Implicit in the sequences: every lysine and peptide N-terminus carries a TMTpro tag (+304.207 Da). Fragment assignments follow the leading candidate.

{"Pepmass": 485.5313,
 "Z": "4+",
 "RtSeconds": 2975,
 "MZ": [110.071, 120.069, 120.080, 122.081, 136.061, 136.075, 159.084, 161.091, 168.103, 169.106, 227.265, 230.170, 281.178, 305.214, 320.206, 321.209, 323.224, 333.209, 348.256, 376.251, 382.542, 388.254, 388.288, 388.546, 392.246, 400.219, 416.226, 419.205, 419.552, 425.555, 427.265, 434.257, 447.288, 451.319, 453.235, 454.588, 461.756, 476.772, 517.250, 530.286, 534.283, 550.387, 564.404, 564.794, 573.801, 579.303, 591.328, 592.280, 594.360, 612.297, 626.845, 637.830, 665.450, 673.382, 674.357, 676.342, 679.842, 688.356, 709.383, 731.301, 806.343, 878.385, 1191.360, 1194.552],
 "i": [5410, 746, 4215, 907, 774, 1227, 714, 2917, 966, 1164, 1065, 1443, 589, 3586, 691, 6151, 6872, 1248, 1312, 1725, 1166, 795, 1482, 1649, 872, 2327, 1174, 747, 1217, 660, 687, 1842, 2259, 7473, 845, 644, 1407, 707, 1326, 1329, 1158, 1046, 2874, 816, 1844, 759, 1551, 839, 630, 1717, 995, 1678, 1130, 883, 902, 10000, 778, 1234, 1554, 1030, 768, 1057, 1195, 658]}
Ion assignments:
ion	m/z
y1	451.319
y2	564.404
y3	665.450
y9++	673.382
b1	376.251
b2	447.288
b3	594.360
b4	709.383
b6++	461.756
b7++	530.286
b8++	573.801
b9++	637.830
b9+++	425.555
b10++	688.356
y4-H2O++	388.254
b8-H2O++	564.794
b10-NH3++	679.842
a1	348.256
H immonium	110.071
F immonium	120.080
intact tag	305.214
What it could be: {"AAFDGRHSQTLK": 0.99}
Precursor error: +1.5 ppm | Cleavages seen: 10 of 11 | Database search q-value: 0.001 | Species: Homo sapiens | Specificity: one end was not made by the enzyme | Order not shown by the fragments: G5-R6

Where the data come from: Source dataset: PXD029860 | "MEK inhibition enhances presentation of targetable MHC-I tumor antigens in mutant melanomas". Organism(s): Homo sapiens. The sample: strain: SK-MEL-5; material: melanoma cells. Digestion enzyme: trypsin. The spectra come from Orbitrap Exploris 480, and fragmentation was by HCD.